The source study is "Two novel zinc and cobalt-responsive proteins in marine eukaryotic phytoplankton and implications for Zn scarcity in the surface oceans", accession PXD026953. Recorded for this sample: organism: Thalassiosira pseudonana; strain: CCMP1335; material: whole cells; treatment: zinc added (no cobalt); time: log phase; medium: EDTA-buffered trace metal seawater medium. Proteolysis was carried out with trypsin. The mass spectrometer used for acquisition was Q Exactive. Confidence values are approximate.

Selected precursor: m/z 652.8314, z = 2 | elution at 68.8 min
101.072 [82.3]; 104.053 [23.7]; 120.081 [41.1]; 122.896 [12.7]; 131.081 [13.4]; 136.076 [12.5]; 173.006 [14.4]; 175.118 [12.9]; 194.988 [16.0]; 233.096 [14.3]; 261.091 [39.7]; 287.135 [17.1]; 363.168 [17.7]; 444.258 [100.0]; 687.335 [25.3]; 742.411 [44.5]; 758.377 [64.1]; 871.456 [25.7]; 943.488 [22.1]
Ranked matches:
- FSQALAQDPATR | 0.99
PTMs: none
Elemental formula: C56H89N17O19
Monoisotopic mass: 1303.6521 Da
Mass error: -2.9 ppm
Bond coverage: 6 of 11
Precursor neutral mass: 1303.648 Da
Order taken from the database: F1-Q3, Q7-D8, P9-T11
Matched peaks: 175.118: y1 +R, 444.258: y4 +PAT, 687.335: y6 +QD, 758.377: y7 +A, 871.456: y8 +L, 363.168: b3 +FSQ, 287.135: int. SQA, 101.072: imm(Q), 120.081: imm(F)